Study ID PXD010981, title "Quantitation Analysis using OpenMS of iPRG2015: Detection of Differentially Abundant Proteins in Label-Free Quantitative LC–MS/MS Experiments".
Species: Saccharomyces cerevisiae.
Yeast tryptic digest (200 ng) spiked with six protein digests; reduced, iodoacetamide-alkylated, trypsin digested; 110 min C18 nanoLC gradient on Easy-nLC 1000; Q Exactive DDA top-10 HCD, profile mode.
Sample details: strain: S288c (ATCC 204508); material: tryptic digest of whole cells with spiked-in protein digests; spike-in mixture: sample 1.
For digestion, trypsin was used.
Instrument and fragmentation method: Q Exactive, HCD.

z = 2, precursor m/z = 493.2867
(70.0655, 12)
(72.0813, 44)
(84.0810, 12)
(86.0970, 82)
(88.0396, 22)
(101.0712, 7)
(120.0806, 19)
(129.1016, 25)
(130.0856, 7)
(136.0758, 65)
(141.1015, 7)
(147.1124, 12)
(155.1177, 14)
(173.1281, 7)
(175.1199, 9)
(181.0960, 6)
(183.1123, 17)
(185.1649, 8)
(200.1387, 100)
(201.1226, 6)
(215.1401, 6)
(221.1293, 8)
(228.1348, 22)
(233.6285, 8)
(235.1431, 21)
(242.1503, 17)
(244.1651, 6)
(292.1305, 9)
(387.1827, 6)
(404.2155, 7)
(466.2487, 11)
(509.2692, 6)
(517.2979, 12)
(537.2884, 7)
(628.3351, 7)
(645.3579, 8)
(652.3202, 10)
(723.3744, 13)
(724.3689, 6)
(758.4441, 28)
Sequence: NIIQLQEK, confident, 98%
Calculated mass: 984.5604 Da; Precursor mass error: -1.6 ppm; Matched intensity: 50%; Bond coverage: 5 of 7; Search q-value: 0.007; From protein: Protein MLP1 (MLP1, Q02455); Residues: 538-545; Species: Saccharomyces cerevisiae; Neutral mass: 984.559 Da
Labelled peaks: 147.1124 is y1+; 404.2155 is y3+; 517.2979 is y4+; 645.3579 is y5+; 758.4441 is y6+; 228.1348 is b2+; 129.1016 is y1-H2O+; 130.0856 is y1-NH3+; 387.1827 is y3-NH3+; 628.3351 is y5-NH3+; 200.1387 is a2+; 242.1503 is internal IQ; 84.0810 is K-NH3 immonium; 86.0970 is L/I immonium; 101.0712 is Q immonium